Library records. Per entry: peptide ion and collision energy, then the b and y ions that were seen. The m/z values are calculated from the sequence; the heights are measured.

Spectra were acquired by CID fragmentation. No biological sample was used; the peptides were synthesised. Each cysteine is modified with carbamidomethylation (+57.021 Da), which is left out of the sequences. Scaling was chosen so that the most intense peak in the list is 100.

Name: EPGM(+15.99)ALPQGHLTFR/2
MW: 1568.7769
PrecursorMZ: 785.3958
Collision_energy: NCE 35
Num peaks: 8
536.319 5 y4+
615.281 10 b6+
672.348 30 y12++
673.378 5 y5+
720.874 30 y13++
730.399 5 y6+
955.511 100 y8+
1068.595 5 y9+

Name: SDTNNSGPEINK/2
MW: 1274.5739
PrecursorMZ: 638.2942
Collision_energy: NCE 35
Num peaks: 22
203.066 4 b2+
261.156 71 y2+
304.114 6 b3+
372.698 2 y7++
374.240 37 y3+
418.157 8 b4+
486.741 6 y9++
503.282 4 y4+
532.200 33 b5+
537.265 90 y10++
594.778 4 y11++
600.335 47 y5+
619.232 39 b6+
657.357 100 y6+
676.253 6 b7+
744.389 75 y7+
858.432 41 y8+
902.349 18 b9+
972.474 27 y9+
1015.433 57 b10+
1073.522 10 y10+
1129.476 20 b11+

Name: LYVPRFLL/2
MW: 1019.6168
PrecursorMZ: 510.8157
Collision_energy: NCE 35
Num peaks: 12
277.155 65 b2+
315.192 2 b5++
372.742 12 y6++
376.223 51 b3+
445.268 17 b7++
454.274 1 y7++
629.377 2 b5+
645.408 100 y5+
744.477 58 y6+
776.445 2 b6+
889.529 7 b7+
907.540 1 y7+

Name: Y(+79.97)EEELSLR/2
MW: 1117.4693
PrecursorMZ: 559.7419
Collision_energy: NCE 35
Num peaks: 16
175.119 14 y1+
244.663 2 y4++
288.203 32 y2+
373.080 48 b2+
373.706 4 y6++
375.235 100 y3+
438.227 10 y7++
488.319 42 y4+
502.122 13 b3+
617.362 31 y5+
631.165 23 b4+
744.249 48 b5+
746.404 64 y6+
831.281 9 b6+
875.447 4 y7+
944.365 11 b7+

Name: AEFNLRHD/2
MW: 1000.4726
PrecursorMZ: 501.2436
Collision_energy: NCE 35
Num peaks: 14
201.087 14 b2+
271.104 11 y2+
327.670 3 y5++
348.155 3 b3+
401.204 100 y6++
427.205 20 y3+
434.725 31 b7++
462.198 4 b4+
465.725 23 y7++
540.289 17 y4+
575.282 4 b5+
654.332 25 y5+
731.383 20 b6+
801.400 33 y6+

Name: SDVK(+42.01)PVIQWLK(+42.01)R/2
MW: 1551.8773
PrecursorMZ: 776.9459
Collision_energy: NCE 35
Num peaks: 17
302.135 4 b3+
345.224 4 y2+
458.309 3 y3+
472.240 23 b4+
541.329 2 y8++
626.382 25 y9++
644.388 9 y4+
668.361 4 b6+
675.916 5 y10++
885.531 7 y6+
909.504 5 b8+
984.599 2 y7+
1081.652 100 y8+
1095.583 3 b9+
1208.667 5 b10+
1251.757 2 y9+
1378.773 6 b11+

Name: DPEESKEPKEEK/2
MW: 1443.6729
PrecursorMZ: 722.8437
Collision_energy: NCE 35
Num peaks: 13
276.155 2 y2+
558.204 2 b5+
616.804 4 y10++
630.346 9 y5+
649.791 1 b11++
665.330 100 y11++
686.299 2 b6+
759.388 3 y6+
815.342 5 b7+
887.483 2 y7+
974.515 3 y8+
1103.558 2 y9+
1169.532 3 b10+

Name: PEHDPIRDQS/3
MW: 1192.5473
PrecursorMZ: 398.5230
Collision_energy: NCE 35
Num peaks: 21
182.584 7 b3++
227.103 10 b2+
234.108 1 y2+
240.098 100 b4++
253.122 3 y4++
288.624 4 b5++
345.166 5 b6++
349.135 25 y3+
358.190 72 y6++
364.162 33 b3+
415.704 5 y7++
423.217 4 b7++
479.188 33 b4+
480.730 12 b8++
484.233 4 y8++
505.237 16 y4+
544.760 43 b9++
548.755 2 y9++
576.241 2 b5+
618.321 2 y5+
715.373 30 y6+

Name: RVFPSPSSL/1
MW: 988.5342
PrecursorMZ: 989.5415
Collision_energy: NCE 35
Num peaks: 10
306.166 2 y3+
403.245 76 b3+
490.251 5 y5+
500.298 5 b4+
587.330 100 b5+
684.383 9 b6+
734.372 75 y7+
771.415 35 b7+
833.440 6 y8+
858.447 83 b8+

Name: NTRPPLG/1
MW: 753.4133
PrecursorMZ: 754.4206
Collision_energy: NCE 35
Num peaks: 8
216.098 2 b2+
286.176 9 y3+
372.199 100 b3+
383.229 100 y4+
469.252 2 b4+
539.330 11 y5+
640.378 9 y6+
679.389 14 b6+

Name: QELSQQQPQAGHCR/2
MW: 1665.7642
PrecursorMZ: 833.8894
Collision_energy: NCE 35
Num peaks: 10
335.150 1 y2+
472.209 1 y3+
529.230 4 y4+
600.267 2 y5+
648.797 1 y11++
705.339 3 y12++
825.378 100 y7+
953.437 4 y8+
1081.496 2 y9+
1296.586 1 y11+